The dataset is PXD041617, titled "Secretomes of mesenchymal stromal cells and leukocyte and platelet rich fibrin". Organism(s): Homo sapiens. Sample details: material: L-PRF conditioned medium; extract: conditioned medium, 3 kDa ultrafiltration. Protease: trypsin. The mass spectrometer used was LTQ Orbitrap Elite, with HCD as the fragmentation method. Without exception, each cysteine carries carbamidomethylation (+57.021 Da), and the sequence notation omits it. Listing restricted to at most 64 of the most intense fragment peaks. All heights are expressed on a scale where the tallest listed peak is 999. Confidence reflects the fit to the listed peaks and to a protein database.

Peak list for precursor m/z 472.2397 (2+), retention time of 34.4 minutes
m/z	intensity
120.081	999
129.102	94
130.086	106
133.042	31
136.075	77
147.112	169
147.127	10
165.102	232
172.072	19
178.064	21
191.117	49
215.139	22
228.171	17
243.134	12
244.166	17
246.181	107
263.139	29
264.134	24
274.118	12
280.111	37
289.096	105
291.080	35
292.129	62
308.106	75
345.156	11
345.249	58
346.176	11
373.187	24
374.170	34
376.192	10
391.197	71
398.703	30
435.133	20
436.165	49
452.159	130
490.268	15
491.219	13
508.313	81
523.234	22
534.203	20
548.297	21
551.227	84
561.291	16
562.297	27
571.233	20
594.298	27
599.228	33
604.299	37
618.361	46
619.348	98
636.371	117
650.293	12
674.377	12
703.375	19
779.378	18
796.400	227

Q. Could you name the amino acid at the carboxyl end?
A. The residue is lysine (K).

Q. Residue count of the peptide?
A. Number of residues: 7.

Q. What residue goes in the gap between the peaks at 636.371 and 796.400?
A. Here the gap is 160.029, a match for cysteine (C) with carbamidomethylation with its residue mass of 160.031.

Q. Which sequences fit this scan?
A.
* FCQYVVK, secure

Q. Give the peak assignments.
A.
120.081 imm. F
129.102 y1-H2O
130.086 y1-NH3
133.042 imm. C(cam)
136.075 imm. Y
147.112 y1
228.171 y2-H2O
246.181 y2
263.139 internal YV
264.134 internal QY-CO
280.111 a2
289.096 internal CQ
292.129 internal QY
308.106 b2
345.249 y3
391.197 internal QYV
398.703 y6++
436.165 b3
452.159 internal CQY
490.268 internal QYVV
508.313 y4
551.227 internal CQYV
571.233 a4
599.228 b4
619.348 y5-NH3
636.371 y5
779.378 y6-NH3
796.400 y6

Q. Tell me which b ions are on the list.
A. b2, b3 and b4.

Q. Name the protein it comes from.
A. C-type lectin domain family 1 member B (CLEC1B, Q9P126), residues 80 to 86.

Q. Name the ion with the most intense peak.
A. The peak at m/z 120.081 is imm. F: the immonium ion of phenylalanine.